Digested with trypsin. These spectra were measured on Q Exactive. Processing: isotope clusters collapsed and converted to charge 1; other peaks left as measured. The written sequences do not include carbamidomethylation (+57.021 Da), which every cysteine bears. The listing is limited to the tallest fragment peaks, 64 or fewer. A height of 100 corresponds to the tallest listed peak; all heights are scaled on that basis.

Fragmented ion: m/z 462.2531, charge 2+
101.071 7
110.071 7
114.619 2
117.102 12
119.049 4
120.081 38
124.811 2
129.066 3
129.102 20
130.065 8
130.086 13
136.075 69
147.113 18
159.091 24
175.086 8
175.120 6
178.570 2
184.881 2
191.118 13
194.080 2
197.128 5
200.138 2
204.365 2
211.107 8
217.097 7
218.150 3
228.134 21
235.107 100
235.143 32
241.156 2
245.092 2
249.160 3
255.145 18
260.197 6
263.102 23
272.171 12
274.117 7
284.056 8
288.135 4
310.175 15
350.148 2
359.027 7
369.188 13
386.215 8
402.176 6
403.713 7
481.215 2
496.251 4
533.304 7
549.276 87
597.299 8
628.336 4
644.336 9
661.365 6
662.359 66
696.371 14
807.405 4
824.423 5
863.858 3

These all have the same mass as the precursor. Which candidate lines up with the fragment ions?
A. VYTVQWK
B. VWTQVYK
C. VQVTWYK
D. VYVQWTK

Which one? C, VQVTWYK.

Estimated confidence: 0.99
Fragment ions: 136.075 [imm. Y], 159.091 [imm. W], 228.134 [b2], 129.102 [y1-H2O], 147.113 [y1], 310.175 [y2], 696.371 [y5], 130.086 [y1-NH3], 597.299 [y4], 211.107 [b2-NH3], 403.713 [y6-H2O^2], 101.071 [imm. Q], 824.423 [y6], 496.251 [y3], 807.405 [y6-NH3], 200.138 [a2]